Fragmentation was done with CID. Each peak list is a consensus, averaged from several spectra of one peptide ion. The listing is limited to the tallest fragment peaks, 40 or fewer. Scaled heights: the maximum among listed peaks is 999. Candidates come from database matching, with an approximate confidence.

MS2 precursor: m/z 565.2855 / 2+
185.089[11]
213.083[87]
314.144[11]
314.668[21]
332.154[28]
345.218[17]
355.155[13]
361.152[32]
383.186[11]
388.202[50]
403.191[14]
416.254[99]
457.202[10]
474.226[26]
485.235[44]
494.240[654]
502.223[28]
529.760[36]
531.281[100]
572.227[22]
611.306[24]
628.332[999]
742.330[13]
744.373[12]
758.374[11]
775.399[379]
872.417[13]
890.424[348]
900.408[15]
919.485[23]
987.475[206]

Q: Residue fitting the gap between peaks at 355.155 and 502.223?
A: A gap of 147.068 fits phenylalanine (F), residue mass 147.068.

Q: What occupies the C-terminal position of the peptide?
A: R, that is, arginine.

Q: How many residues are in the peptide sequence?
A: 11 residues in total.

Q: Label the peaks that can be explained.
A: 345.22 is y3, 416.25 is y4, 531.28 is y5, 628.33 is y6, 314.67 is y6²⁺, 775.40 is y7, 388.20 is y7²⁺, 890.42 is y8, 987.48 is y9, 494.24 is y9²⁺, 529.76 is y10²⁺, 355.16 is b4, 502.22 is b5, 611.31 is y6-NH3, 758.37 is y7-NH3, 872.42 is y8-H2O, 485.24 is y9-H2O²⁺, 474.23 is a5, 185.09 is PD-CO internal, 213.08 is PD internal, 383.19 is PDAV internal, 457.20 is PDFP internal, 572.23 is PDFPD internal

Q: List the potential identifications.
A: AAPDFPDAVAR [0.99]

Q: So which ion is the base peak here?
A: m/z 628.332 represents y6, namely the last 6 residues (PDAVAR), charge 1+.